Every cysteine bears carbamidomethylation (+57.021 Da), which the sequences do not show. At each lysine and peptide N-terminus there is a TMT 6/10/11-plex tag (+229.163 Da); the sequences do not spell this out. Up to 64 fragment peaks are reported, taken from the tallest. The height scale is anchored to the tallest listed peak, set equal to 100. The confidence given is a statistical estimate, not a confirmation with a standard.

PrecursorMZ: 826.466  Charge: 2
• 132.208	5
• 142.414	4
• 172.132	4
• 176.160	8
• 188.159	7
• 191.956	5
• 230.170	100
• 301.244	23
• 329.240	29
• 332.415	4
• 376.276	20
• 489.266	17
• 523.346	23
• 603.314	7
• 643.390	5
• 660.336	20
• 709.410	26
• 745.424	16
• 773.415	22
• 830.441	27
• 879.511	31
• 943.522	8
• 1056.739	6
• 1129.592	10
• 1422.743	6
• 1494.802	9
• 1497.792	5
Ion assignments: 376.28 -> y(1) | 523.35 -> y(2) | 709.41 -> y(4) | 879.51 -> y(6) | 329.24 -> b(1) | 489.27 -> b(2) | 603.31 -> b(3) | 660.34 -> b(4) | 773.42 -> b(5) | 830.44 -> b(6) | 943.52 -> b(7) | 1129.59 -> b(9) | 301.24 -> a(1) | 745.42 -> a(5) | 230.17 -> cleaved tag
Proposed peptide: VCNGIGIGEFK
Probability: 99%
Alternative assignments: none close
Calculated monoisotopic mass: 1650.9169 Da | Intensity explained: 85% | Backbone bonds with an ion: 9 of 10 | Observed mass: 1650.917 Da | Order not fixed by the main ion series: G8-E9

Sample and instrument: Origin (species): Homo sapiens. The sample: material: lysate mix of HEK293, K-562, HepG2 cells and placenta; method: kinobeads pull-down, TMT labelled. The peptides come from proteins digested with trypsin.